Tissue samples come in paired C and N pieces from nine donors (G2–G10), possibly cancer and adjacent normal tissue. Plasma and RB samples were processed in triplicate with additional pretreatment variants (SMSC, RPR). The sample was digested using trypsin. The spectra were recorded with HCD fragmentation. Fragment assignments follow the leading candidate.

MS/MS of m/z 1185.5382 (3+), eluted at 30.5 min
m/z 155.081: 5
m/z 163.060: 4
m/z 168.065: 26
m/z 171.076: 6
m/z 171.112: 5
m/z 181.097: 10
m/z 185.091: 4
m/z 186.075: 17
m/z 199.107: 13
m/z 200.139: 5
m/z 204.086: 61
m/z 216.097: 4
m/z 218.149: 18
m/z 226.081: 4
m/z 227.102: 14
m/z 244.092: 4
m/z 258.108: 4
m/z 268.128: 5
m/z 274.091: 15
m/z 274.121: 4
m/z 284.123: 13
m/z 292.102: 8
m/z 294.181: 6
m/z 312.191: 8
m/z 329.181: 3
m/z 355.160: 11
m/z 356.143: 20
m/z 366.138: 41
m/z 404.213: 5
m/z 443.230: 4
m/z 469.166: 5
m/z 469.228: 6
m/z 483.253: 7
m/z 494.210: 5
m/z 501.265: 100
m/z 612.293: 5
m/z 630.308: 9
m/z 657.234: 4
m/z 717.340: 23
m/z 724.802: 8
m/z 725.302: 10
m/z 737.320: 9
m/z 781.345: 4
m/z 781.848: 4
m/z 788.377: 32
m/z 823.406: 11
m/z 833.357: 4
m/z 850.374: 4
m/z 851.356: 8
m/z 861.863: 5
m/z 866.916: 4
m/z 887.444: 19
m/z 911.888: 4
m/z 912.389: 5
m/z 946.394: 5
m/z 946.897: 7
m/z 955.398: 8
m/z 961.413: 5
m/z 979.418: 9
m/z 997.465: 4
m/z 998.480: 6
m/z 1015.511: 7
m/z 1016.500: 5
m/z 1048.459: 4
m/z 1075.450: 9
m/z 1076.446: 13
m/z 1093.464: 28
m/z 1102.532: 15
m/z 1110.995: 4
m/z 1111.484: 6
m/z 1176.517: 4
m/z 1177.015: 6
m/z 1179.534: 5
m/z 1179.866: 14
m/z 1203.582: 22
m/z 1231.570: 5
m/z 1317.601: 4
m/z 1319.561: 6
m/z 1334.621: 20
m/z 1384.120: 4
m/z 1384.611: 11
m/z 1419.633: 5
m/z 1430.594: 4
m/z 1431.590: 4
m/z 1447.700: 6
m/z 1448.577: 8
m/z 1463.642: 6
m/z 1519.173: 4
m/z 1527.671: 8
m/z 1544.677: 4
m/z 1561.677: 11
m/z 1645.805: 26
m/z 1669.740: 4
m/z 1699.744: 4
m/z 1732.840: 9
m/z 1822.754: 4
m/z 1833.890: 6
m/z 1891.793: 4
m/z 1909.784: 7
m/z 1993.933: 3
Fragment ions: y2 (218.15); y4 (404.21); y5 (501.27); y6 (630.31); y7 (717.34); y8 (788.38); y9 (887.44); y10 (1015.51); y11 (1102.53); y12 (1203.58); y13 (1334.62); y14 (1447.70); y16 (1645.81); y16^2+ (823.41); y17 (1732.84); y17^2+ (866.92); y18 (1833.89); y19 (1993.93); y19^2+ (997.47); y23^2+ (1231.57); b2 (244.09); b6 (737.32); b7 (851.36); b8 (979.42); b9 (1093.46); b11 (1319.56); b12^2+ (724.80); b13 (1561.68); b13^2+ (781.35); b15 (1822.75); b15^2+ (911.89); b16 (1909.78); b16^2+ (955.40); b19^2+ (1111.00); b20^2+ (1176.52); b24^2+ (1384.12); b25^2+ (1419.63); b27^2+ (1527.67); y2-18 (200.14); y3-18 (329.18); y5-18 (483.25); y6-18 (612.29); y10-17 (998.48); y13-17 (1317.60); b2-18 (226.08); b4-18 (469.17); b7-18 (833.36); b8-18 (961.41); b9-18 (1075.45); b9-17 (1076.45); b12-18 (1430.59); b12-17 (1431.59); b16-18 (1891.79); b16-18^2+ (946.39); b16-17^2+ (946.90); b27-17^2+ (1519.17); a2 (216.10); prec-18^3+ (1179.53); prec-17^3+ (1179.87); int PG (155.08); int VA (171.11); int PT-18 (181.10); int SP (185.09); int PT (199.11); int PE (227.10); int GEA (258.11); int LC[Carbamidomethyl] (274.12); int EPG (284.12); int PTL-18 (294.18); int PTL (312.19); int PGEA (355.16); int PEE (356.14); int PTLM (443.23); int PEEL (469.23); int HNQN (494.21); b12^2+ isotope (725.30); b13^2+ isotope (781.85); b15^2+ isotope (912.39); b20^2+ isotope (1177.02); b24^2+ isotope (1384.61)
Top hit: ENENIHNQNPEELC[Carbamidomethyl]TSPTLMTSQVASEPGEAK
Est. probability: 0.99
Close rivals: none found
Chemical formula: C145H232N42O58S2
Error: -0.3 ppm
Explained intensity: 77%
Order taken from the database: E1-N2, E3-H6, P10-E11, P17-T18, G29-E30, A31-K32